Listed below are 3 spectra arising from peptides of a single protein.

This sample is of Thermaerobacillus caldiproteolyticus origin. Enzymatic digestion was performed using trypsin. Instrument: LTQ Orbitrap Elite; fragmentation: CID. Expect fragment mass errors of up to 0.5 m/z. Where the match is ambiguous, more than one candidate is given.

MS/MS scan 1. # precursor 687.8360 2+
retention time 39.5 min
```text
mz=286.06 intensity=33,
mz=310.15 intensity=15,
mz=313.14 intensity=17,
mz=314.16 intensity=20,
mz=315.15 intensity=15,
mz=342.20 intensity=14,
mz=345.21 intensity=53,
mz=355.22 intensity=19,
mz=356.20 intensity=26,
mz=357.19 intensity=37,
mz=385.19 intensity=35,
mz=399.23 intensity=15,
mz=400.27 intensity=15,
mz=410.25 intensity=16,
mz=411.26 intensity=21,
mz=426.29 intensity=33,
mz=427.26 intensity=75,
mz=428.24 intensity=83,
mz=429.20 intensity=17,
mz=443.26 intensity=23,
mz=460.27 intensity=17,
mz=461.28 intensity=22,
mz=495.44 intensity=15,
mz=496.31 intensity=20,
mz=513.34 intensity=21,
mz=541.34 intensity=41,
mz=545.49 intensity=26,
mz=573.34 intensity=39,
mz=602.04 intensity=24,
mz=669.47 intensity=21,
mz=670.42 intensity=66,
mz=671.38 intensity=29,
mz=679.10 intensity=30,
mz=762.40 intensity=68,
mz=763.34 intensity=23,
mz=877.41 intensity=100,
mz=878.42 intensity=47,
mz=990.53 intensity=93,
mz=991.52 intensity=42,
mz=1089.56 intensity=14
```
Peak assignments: 310.15 y2 +YK, 762.40 y7, 877.41 y8 +D, 990.53 y9 +I, 1089.56 y10 +V, 545.49 y10++, 602.04 y11++ +I, 286.06 b3 +GDI, 385.19 b4 +V, 670.42 b7 +IDG, 679.10 p-H2O++, 671.38 b7 13C, 763.34 y7 13C, 878.42 y8 13C, 991.52 y9 13C
Sequence: GDIVIDGGNSHYK
Posterior probability: 99%

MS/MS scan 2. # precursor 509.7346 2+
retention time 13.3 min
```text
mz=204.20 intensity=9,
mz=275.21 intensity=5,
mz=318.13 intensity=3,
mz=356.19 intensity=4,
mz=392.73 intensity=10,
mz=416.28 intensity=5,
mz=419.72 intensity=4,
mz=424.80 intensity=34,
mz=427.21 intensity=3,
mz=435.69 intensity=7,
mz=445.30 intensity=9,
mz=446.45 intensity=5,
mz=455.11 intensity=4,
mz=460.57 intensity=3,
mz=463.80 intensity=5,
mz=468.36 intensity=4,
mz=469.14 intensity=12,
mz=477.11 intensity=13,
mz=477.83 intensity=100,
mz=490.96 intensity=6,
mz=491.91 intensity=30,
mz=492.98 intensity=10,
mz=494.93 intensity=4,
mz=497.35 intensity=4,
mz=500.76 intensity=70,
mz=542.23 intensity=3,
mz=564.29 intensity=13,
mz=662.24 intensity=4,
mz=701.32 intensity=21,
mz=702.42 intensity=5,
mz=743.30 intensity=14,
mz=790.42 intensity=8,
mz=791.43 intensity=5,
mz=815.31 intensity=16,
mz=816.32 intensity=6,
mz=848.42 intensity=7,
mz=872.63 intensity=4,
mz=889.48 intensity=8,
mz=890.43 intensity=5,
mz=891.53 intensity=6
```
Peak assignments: 204.20 y2 +GK, 477.11 y5 +SGE, 564.29 y6 +S, 701.32 y7 +H, 848.42 y8 +M[+15.9949], 424.80 y8++, 318.13 b3 +GIM[+15.9949], 455.11 b4 +H, 542.23 b5 +S, 815.31 b8 +SGE, 427.21 a4, 500.76 p-H2O++, 702.42 y7 13C, 816.32 b8 13C
Sequence: GIM[+15.9949]HSSGEGK
Posterior probability: 99%

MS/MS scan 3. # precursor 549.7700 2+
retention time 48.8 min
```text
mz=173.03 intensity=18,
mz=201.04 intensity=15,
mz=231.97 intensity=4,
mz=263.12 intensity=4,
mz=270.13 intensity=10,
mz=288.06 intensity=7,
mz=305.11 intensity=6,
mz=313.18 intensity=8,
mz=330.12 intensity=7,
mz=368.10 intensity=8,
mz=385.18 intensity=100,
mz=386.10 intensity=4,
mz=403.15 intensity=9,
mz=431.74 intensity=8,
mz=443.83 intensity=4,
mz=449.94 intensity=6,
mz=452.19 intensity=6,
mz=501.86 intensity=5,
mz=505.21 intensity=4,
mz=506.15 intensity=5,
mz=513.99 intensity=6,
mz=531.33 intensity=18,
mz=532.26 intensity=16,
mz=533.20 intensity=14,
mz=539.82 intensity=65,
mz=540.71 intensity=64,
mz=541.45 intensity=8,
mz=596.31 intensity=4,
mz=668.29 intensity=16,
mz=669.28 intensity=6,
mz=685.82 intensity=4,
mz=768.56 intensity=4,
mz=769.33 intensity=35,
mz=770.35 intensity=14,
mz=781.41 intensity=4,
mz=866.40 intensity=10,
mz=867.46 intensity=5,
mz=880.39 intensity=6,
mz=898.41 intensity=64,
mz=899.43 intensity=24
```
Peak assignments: 305.11 y3 +TGK, 452.19 y4 +F, 668.29 y6 +DT, 769.33 y7 +T, 385.18 y7++, 898.41 y8 +E, 506.15 y9++ +L, 201.04 b2 +SL, 330.12 b3 +E, 288.06 y3-NH3, 880.39 y8-H2O, 173.03 a2, 403.15 a4, 669.28 y6 13C, 770.35 y7 13C, 899.43 y8 13C
Sequence: SLETDTFTGK
Posterior probability: 99%

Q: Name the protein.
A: 6-phosphogluconate dehydrogenase (HNR31_001646, A0A7V9Z6L8).

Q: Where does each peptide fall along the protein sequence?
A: GDIVIDGGNSHYK (86-98), GIMHSSGEGK (236-245), SLETDTFTGK (271-280).

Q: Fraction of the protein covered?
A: In residues: 33 of 300, or 11%.